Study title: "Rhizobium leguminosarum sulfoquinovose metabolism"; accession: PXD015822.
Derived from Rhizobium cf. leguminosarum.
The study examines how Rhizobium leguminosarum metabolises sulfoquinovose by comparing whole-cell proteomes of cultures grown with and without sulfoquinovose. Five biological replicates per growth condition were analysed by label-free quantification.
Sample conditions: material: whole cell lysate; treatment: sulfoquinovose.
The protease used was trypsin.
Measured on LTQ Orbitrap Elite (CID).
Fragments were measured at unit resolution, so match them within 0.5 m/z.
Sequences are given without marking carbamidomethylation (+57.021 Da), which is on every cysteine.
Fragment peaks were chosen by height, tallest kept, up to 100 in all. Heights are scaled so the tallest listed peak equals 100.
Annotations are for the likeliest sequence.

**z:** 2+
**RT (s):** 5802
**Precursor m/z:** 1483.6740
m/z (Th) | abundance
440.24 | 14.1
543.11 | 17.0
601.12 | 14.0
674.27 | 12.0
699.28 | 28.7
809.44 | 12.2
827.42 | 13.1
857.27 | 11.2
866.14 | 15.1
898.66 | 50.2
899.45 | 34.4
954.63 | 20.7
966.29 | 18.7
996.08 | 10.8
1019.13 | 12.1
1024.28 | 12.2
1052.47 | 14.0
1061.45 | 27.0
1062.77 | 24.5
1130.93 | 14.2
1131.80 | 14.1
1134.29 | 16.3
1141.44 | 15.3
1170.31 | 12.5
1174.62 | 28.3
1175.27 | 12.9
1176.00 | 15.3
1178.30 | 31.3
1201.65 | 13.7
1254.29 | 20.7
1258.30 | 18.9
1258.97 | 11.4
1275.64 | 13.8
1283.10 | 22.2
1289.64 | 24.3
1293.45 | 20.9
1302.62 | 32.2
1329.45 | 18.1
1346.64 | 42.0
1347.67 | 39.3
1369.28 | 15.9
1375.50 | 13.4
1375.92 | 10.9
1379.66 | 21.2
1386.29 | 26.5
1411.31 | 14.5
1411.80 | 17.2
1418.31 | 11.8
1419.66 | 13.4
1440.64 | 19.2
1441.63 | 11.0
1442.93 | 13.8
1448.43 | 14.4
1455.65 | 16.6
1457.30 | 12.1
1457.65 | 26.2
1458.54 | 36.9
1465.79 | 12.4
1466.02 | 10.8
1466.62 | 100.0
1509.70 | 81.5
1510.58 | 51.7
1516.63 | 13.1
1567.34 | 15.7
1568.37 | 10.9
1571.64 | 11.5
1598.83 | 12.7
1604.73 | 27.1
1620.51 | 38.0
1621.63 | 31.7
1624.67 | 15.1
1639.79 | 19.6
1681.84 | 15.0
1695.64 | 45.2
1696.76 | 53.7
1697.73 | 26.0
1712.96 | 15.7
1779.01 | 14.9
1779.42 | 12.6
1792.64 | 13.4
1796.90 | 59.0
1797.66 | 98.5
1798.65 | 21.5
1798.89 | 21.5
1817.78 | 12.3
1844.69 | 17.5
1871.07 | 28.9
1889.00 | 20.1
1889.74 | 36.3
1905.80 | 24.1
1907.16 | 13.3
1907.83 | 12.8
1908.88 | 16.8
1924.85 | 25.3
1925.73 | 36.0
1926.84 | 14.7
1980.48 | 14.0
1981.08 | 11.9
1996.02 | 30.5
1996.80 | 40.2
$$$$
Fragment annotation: 543.11 is y5; 699.28 is y7 +GV; 827.42 is y8 +Q; 1061.45 is y10 +YA; 1174.62 is y11 +L; 1289.64 is y12 +D; 1346.64 is y13 +G; 1509.70 is y14 +Y; 1695.64 is y16 +GE; 1796.90 is y17 +T; 1924.85 is y18 +Q; 1996.02 is y19 +A; 857.27 is b7; 1170.31 is b10 +NAQ; 1457.65 is b13 +TGE; 1620.51 is b14 +Y; 1792.64 is b16 +GD; 1905.80 is b17 +L; 809.44 is y8-H2O; 1907.83 is y18-NH3; 1024.28 is b9-H2O; 898.66 is y9 or y17^2+; 1347.67 is y13 M+1; 1510.58 is y14 M+1; 1621.63 is b14 M+1; 1696.76 is y16 M+1; 1908.88 is y18-NH3 M+1; 1925.73 is y18 M+1
Likeliest peptide: SEFSYGWNAQTGEYGDLYAQGVIDPAK, probability 0.99
PTMs: none
Molecular formula: C134H188N32O45
Monoisotopic mass: 2965.3406 Da
Precursor mass error: -2.4 ppm
Cleavages seen: 13 of 26
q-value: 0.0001
Neutral mass: 2965.333 Da